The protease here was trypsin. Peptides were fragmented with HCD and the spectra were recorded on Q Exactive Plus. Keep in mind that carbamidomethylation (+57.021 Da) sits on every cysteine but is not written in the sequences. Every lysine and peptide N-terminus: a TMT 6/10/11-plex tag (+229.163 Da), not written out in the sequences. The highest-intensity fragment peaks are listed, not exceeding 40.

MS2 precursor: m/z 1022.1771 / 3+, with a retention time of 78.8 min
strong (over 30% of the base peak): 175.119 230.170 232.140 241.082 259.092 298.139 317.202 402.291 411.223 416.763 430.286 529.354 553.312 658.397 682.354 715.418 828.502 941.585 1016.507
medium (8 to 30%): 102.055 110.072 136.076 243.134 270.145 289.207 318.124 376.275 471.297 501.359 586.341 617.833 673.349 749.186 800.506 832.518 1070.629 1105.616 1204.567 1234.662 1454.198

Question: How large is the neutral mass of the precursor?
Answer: Using (m/z − 1.00728) × 3, the mass is 3063.509 Da.

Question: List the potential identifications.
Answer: SIVEGIIEEEEEDEEGSESVNKR
Certainty: 0.99

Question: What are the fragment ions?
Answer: {"immonium E": 102.055, "y1": 175.119, "cleaved tag": 230.170, "EE-H2O internal": 241.082, "IE internal": 243.134, "EE internal": 259.092, "a1": 289.207, "b1": 317.202, "a2": 402.291, "y5(2+)": 416.763, "b2": 430.286, "a3": 501.359, "b3": 529.354, "y8(2+)": 553.312, "y9(2+)": 617.833, "b4": 658.397, "y10-H2O(2+)": 673.349, "y10(2+)": 682.354, "b5": 715.418, "a6": 800.506, "b6": 828.502, "y5": 832.518, "b7": 941.585, "parent-NH3(3+)": 1016.507, "b8": 1070.629, "y8": 1105.616, "y9": 1234.662}

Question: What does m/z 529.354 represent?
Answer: That peak, m/z 529.354, is b3: the first 3 residues (SIV), charge 1+.

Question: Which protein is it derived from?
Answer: Protein phosphatase methylesterase 1 (Ppme1, Q8BVQ5), residues 249 to 271.

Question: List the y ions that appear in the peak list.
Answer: y1, y5, y8, y9 and y10.